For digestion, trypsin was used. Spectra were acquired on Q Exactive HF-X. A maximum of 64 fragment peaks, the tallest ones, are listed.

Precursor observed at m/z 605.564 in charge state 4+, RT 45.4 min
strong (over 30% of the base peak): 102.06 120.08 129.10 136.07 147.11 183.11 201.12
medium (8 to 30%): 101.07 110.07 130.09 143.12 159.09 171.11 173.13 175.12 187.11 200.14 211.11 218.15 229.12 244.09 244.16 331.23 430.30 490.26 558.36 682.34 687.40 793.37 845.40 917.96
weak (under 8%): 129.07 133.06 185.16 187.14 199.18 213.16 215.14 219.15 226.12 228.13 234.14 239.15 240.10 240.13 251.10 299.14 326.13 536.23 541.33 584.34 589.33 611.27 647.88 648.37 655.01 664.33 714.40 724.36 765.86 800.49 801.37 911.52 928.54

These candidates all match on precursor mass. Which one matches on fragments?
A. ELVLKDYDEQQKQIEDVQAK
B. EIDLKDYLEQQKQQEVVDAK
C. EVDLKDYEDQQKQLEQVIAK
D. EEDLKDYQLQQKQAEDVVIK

Answer: C (EVDLKDYEDQQKQLEQVIAK).

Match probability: 99%
Peak assignments: y1-18 (129.10), a2 (201.12), imm Y (136.07), y1 (147.11), a1 (102.06), y2 (218.15), imm Q (101.07), y3 (331.23), y1-17 (130.09), b6-18 (682.34), y5 (558.36), b2-18 (211.11), b7-18 (845.40), y6 (687.40), y2-18 (200.14), b2 (229.12), y4 (430.30), y15^2 (917.96), internal-DQ (244.09), y11-17^2 (648.37), y8 (928.54), b13-18^2 (801.37), y5-17 (541.33), y7 (800.49), internal-VI-28 (185.16), y12^2 (714.40), b3-18 (326.13), y10-17^2 (584.34), internal-QV (228.13), y11-18^2 (647.88), y16^3 (655.01), internal-KDYE (536.23), y8-17 (911.52), internal-VI (213.16)